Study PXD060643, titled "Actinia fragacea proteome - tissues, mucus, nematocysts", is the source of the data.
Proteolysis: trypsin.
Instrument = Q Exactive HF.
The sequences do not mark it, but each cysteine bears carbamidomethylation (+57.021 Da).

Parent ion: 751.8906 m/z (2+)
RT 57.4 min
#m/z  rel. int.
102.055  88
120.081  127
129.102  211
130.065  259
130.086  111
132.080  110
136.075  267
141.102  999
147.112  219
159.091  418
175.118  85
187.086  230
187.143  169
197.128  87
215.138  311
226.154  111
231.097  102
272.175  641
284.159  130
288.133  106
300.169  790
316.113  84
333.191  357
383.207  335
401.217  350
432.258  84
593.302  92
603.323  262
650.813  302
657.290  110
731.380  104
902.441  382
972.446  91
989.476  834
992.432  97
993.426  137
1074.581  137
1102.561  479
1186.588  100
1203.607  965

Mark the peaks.
  147.11 y1
  333.19 y2
  432.26 y3
  603.32 y5
  731.38 y6
  902.44 y8
  989.48 y9
  1102.56 y10
  1203.61 y11
  300.17 b2
  401.22 b3
  129.10 y1-H2O
  130.09 y1-NH3
  972.45 y9-NH3
  1186.59 y11-NH3
  593.30 y11-H2O(2+)
  383.21 b3-H2O
  272.18 a2
  187.14 internal-TL-CO
  197.13 internal-TL-H2O
  215.14 internal-TL
  288.13 internal-WT
  159.09 Imm-W

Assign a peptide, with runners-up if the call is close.
IWTLSGNQGNVWK - 99%

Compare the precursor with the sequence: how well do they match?
By calculation the m/z is 751.8912, which means an error of -0.7 ppm.

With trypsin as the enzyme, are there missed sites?
No.

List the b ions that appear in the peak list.
b2 and b3.